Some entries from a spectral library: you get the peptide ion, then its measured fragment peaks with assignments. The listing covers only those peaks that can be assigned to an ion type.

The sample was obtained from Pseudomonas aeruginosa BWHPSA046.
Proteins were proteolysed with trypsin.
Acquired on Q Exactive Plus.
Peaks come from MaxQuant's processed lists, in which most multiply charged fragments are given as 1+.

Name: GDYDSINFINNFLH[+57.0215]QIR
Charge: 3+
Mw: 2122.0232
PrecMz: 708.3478
mz: [173.056, 173.129, 175.119, 201.123, 228.134, 234.123, 251.103, 262.119, 279.098, 288.204, 315.167, 375.203, 416.261, 492.770, 541.277, 549.797, 610.341, 723.427, 728.379, 885.962, 967.497, 1081.539, 1098.579, 1211.665, 1358.737, 1472.774, 1672.897]
y: [88, 190, 226, 160, 135, 203, 166, 165, 390, 125, 91, 133, 211, 88, 96, 140, 824, 283, 266, 127, 103, 135, 1000, 929, 551, 964, 290]
annotation: ["b2", "int SI-CO", "y1", "int SI", "int IN", "int NF-CO", "int DY-CO", "int NF", "int DY", "y2", "int SIN", "int INF", "y3", "y7²⁺", "y8-NH3²⁺", "y8²⁺", "y4", "y5", "y11-NH3²⁺", "y14-NH3²⁺", "y7-NH3", "y8-NH3", "y8", "y9", "y10", "y11", "y13"]
Chance of being right: 90%